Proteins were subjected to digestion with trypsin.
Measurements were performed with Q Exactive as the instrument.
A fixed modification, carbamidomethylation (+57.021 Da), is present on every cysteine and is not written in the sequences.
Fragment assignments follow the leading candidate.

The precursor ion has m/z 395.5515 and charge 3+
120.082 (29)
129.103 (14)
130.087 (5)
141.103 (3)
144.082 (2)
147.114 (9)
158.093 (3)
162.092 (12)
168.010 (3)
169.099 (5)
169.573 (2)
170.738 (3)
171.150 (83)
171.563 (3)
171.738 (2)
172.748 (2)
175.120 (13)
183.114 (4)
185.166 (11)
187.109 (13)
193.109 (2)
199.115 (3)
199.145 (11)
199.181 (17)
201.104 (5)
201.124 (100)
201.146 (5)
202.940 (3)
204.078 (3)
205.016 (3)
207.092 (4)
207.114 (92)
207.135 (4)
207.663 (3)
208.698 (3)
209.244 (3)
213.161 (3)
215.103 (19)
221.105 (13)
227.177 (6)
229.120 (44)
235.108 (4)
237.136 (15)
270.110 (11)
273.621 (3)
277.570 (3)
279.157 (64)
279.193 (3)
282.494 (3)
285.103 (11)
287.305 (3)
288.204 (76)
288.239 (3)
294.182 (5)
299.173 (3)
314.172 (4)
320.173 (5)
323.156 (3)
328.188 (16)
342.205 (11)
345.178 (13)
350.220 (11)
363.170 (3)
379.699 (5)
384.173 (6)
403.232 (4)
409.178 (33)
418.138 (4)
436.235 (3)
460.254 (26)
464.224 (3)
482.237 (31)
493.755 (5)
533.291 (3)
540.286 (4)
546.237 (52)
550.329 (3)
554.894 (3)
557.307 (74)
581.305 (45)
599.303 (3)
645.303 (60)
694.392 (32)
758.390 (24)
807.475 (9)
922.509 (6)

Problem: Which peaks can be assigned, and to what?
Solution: 147.114 -> y1, 409.178 -> y3, 546.237 -> y4, 273.621 -> y4++, 645.303 -> y5, 323.156 -> y5++, 758.390 -> y6, 379.699 -> y6++, 493.755 -> y8++, 199.145 -> b2, 314.172 -> b3, 129.103 -> y1-H2O, 130.087 -> y1-NH3, 345.178 -> y3-CH4SO, 482.237 -> y4-CH4SO, 581.305 -> y5-CH4SO, 694.392 -> y6-CH4SO, 807.475 -> y7-CH4SO, 922.509 -> y8-CH4SO, 171.150 -> a2, 328.188 -> internal-VDL, 342.205 -> internal-DLI, 350.220 -> internal-IVH, 384.173 -> internal-VHM[Oxidation]

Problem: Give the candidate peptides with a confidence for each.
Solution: VVDLIVHM[Oxidation]S[Formyl]K
Estimated probability: 90%

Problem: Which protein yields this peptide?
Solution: Glyceraldehyde-3-phosphate dehydrogenase GAPC2, cytosolic (GAPC2, Q9FX54), residues 328 to 337 (other genes whose proteins hold it: 7).

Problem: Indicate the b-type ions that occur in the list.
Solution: b2 and b3.

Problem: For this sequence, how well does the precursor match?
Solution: Calculated m/z 395.5496 implies an error of +4.7 ppm.

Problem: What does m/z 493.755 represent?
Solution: The annotation at m/z 493.755 is y8++, which stands for the last 8 residues (DLIVHMSK), charge 2+.